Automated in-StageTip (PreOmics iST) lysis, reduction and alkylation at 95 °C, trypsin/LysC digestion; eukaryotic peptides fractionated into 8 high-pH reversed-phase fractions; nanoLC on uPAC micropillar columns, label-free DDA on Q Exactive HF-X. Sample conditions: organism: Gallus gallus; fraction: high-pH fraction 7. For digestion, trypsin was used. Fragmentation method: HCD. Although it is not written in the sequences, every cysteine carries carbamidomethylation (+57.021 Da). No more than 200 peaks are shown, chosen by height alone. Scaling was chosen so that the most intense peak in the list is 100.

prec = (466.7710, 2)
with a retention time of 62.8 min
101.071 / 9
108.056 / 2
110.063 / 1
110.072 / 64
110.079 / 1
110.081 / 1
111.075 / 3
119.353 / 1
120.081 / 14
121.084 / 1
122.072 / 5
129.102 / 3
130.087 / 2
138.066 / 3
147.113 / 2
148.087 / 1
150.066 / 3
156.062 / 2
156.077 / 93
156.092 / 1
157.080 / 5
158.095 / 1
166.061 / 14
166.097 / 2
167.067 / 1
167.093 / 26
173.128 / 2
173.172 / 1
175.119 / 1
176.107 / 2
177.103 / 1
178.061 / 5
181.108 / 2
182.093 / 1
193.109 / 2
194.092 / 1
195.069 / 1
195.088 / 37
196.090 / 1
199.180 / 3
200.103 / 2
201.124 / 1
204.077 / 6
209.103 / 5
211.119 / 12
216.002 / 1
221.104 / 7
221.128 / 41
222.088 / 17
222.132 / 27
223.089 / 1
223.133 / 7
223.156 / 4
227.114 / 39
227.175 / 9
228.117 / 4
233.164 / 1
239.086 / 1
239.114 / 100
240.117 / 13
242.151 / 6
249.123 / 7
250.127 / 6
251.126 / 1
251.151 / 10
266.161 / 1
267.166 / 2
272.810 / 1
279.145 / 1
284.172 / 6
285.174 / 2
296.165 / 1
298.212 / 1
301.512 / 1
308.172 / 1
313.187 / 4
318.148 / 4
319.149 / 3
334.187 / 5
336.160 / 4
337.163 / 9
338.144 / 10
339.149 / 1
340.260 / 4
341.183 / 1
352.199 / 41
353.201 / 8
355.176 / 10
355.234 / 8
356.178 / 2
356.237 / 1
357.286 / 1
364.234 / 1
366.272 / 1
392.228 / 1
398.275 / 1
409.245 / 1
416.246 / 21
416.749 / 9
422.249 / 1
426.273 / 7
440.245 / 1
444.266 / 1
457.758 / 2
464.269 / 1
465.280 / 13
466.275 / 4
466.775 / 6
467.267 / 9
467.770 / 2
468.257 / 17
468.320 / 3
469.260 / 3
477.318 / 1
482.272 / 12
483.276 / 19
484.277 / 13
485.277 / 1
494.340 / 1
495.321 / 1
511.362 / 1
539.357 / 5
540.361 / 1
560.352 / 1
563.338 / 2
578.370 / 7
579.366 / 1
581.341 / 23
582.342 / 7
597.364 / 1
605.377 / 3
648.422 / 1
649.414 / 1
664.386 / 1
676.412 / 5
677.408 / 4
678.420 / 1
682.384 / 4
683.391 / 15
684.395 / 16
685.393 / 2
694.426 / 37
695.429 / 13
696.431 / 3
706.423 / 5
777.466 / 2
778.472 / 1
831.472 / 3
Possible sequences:
- THLLLQAH - 99%
Modifications: none; Molecular formula: C42H69N13O11; Monoisotopic mass: 931.5240 Da; Share of listed intensity explained: 58%; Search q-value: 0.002; Precursor neutral mass: 931.527 Da; Termini: one end was not made by the enzyme
Labelled peaks: 156.077 = y1, 227.114 = y2, 355.176 = y3, 581.341 = y5, 694.426 = y6, 416.246 = y7(2+), 239.114 = b2, 352.199 = b3, 578.370 = b5, 706.423 = b6, 777.466 = b7, 138.066 = y1-H2O, 209.103 = y2-H2O, 337.163 = y3-H2O, 338.144 = y3-NH3, 221.104 = b2-H2O, 334.187 = b3-H2O, 560.352 = b5-H2O, 211.119 = a2, 199.180 = int LL-CO, 200.103 = int QA, 223.156 = int HL-CO, 227.175 = int LL, 242.151 = int LQ, 251.151 = int HL, 313.187 = int LQA, 340.260 = int LLL, 355.234 = int LLQ, 364.234 = int HLL, 426.273 = int LLQA, 468.320 = int LLLQ, 477.318 = int HLLL, 101.071 = Imm-Q, 110.072 = Imm-H, 111.075 = Imm-H 13C, 157.080 = y1 13C, 228.117 = y2 13C, 240.117 = b2 13C, 339.149 = y3-NH3 13C, 353.201 = b3 13C, 356.178 = y3 13C, 356.237 = int LLQ 13C, 416.749 = y7(2+) 13C, 582.342 = y5 13C, 695.429 = y6 13C, 696.431 = y6 13C2, 778.472 = b7 13C